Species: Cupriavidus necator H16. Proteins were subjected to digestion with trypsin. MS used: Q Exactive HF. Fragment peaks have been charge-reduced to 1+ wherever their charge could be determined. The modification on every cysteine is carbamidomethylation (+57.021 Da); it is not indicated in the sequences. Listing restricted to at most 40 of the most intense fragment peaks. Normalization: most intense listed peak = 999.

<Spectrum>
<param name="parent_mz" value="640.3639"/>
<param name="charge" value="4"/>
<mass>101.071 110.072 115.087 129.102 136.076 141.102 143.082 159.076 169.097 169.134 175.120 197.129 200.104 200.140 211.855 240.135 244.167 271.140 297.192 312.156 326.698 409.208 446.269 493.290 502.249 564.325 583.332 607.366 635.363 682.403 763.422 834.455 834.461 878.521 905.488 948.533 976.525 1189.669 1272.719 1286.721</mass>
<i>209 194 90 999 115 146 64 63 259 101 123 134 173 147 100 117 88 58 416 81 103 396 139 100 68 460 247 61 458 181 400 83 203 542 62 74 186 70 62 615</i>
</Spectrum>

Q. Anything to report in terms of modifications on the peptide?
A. No, there is none to report.

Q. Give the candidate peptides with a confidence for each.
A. RPAPAAAQAAAPAKPPVDPVVHSIAR 99%

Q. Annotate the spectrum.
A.
y12	1286.72
y8	878.52
b6	564.33
b7	635.36
internal-PAK	297.19
b8	763.42
internal-PPVD	409.21
internal-PA	169.10
y5	583.33
immonium Q	101.07
b9	834.46
immonium H	110.07
b11	976.53
y6	682.40
internal-AQ	200.10
internal-AK	200.14
internal-PA-CO	141.10
y4	446.27
internal-PV	197.13
y1	175.12
internal-APA	240.14
internal-PV-CO	169.13
b5	493.29
internal-AA-CO	115.09
internal-PVD	312.16
a11	948.53
y11	1189.67
internal-AA	143.08
b10	905.49
b14	1272.72
a7	607.37
internal-AAQ	271.14